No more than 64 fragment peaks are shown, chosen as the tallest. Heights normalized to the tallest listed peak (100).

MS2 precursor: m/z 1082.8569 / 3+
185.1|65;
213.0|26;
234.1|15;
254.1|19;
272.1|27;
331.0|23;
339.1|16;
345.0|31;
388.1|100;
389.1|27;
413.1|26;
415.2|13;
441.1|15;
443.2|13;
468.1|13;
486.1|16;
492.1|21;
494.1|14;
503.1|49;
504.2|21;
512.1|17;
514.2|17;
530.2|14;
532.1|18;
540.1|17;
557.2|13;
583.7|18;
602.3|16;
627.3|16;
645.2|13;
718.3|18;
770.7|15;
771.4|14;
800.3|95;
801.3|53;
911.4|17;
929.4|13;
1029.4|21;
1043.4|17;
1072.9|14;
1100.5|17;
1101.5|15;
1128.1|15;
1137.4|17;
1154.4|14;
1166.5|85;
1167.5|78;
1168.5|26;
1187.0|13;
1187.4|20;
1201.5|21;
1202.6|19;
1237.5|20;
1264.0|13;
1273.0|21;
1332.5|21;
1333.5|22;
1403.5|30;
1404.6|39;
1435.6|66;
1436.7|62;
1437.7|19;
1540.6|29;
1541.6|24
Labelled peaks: 234.1 = y2 +SK; 331.0 = y3 +P; 388.1 = y4 +G; 503.1 = y5 +D; 602.3 = y6 +V; 800.3 = y8 +PT; 1029.4 = y10 +TQ; 1100.5 = y11 +A; 1201.5 = y12 +T; 1332.5 = y13 +M; 1403.5 = y14 +A; 1540.6 = y15 +H; 770.7 = y15 2+; 514.2 = y15 3+; 1043.4 = y20 2+; 1187.4 = y23 2+ +TEG; 213.0 = b2 +VI; 443.2 = b4 +DD; 557.2 = b5 +N; 1273.0 = b24 2+; 486.1 = y5-NH3; 911.4 = y9-NH3; 540.1 = b5-NH3; 185.1 = a2; 389.1 = y4 iso1; 504.2 = y5 iso1; 801.3 = y8 iso1; 1101.5 = y11 iso1; 1202.6 = y12 iso1; 1333.5 = y13 iso1; 1541.6 = y15 iso1
Sequences that fit:
- VIDDNFGLTEGLMTTVHAMTATQPTVDGPSK [almost certain]
Mods: none
Chemical formula: C139H224N36O49S2
Mass error: -2.9 ppm
Cleavages seen: 18 of 30
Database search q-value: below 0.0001
Protein: Glyceraldehyde-3-phosphate dehydrogenase (Tery_2881, Q110M1)
Order not shown by the fragments: V1-I2, F6-L8, T9-G11, L12-V16, T22-Q23, S30-K31

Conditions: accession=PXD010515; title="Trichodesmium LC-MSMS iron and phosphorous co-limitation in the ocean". Taxonomy: Trichodesmium erythraeum IMS101. The proteins had been digested by trypsin. Source instrument: Orbitrap Fusion. Fragment tolerance: 0.5 m/z.